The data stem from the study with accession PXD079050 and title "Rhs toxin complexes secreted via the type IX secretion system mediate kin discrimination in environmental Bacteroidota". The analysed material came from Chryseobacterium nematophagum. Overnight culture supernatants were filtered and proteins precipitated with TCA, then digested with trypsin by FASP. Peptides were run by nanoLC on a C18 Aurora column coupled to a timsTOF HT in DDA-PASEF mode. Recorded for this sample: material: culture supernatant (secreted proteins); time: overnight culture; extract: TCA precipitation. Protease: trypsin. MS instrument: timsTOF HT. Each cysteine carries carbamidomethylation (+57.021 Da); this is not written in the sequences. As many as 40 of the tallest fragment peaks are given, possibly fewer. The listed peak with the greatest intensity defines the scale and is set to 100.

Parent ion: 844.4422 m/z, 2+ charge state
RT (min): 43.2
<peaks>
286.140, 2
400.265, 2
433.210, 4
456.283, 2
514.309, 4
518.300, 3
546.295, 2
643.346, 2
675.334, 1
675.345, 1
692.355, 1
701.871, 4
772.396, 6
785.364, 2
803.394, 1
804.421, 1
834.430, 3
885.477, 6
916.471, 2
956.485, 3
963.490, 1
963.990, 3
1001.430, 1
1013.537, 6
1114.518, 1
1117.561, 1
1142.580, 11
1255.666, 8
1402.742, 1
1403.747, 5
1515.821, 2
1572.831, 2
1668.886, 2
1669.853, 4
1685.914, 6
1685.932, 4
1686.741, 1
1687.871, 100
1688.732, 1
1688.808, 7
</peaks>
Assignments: y3 at 400.265, y4 at 514.309, y5 at 643.346, y6 at 772.396, y7 at 885.477, y8 at 1013.537, y9 at 1142.580, y10 at 1255.666, y11 at 1402.742, y11^2 at 701.871, y12 at 1515.821, y13 at 1572.831, b3 at 286.140, b4 at 433.210, b5 at 546.295, b6 at 675.334, b7 at 803.394, b8 at 916.471, a5 at 518.300, parent at 1687.871
Best match: DGIFLEQLEENPKR [99%]
Share of listed intensity explained: 77%; Stretches of unproven order: P12-R14